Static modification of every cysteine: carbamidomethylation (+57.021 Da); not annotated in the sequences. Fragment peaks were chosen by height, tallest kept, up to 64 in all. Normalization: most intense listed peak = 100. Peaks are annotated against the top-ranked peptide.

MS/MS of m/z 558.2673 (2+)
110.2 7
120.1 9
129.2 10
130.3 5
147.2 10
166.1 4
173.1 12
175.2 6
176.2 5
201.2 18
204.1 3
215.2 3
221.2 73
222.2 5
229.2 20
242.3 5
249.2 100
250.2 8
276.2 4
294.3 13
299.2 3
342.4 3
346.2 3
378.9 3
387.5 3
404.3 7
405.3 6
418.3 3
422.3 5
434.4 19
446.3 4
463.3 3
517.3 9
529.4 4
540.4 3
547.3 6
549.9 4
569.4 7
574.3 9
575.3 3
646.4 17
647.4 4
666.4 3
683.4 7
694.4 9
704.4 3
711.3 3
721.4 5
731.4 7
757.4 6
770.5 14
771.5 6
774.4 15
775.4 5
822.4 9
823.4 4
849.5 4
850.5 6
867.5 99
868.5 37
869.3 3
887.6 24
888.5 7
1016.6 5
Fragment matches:
| m/z | ion |
|---|---|
| 147.2 | y1 |
| 294.3 | y2 |
| 422.3 | y3 |
| 569.4 | y4 |
| 683.4 | y5 |
| 342.4 | y5^2 |
| 770.5 | y6 |
| 867.5 | y7 |
| 434.4 | y7^2 |
| 249.2 | b2 |
| 346.2 | b3 |
| 547.3 | b5 |
| 694.4 | b6 |
| 822.4 | b7 |
| 129.2 | y1-18 |
| 276.2 | y2-18 |
| 404.3 | y3-18 |
| 849.5 | y7-18 |
| 850.5 | y7-17 |
| 221.2 | a2 |
| 110.2 | imm H |
| 120.1 | imm F |
| 771.5 | y6 M+1 |
| 823.4 | b7 M+1 |
| 868.5 | y7 M+1 |
Proposed peptide: (-17.03)-QHPSNFQFK
Conf.: 99%
Elemental formula: C52H70N14O14
Calculated monoisotopic mass: 1114.5196 Da
Precursor mass error: +0.4 ppm
Share of listed intensity explained: 65%
Cleavages seen: 7 of 8
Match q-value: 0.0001
Protein match: Nebulin (NEB, P20929)
Protein positions: 2206-2214
Taxon: Homo sapiens
Precursor neutral mass: 1114.520 Da
Residues the ladder does not order: Q1-H2

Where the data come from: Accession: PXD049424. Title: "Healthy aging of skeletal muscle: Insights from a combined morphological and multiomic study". The sample originates from Homo sapiens. The sample: material: skeletal muscle biopsy; clinical group: healthy (no neuromuscular disorder); extract: whole tissue protein lysate, tryptic digest. Proteolysis was carried out with trypsin. MS2 spectra: HCD, acquired on Orbitrap Fusion Lumos. Fragment masses are of low resolution, good to about 0.5 m/z.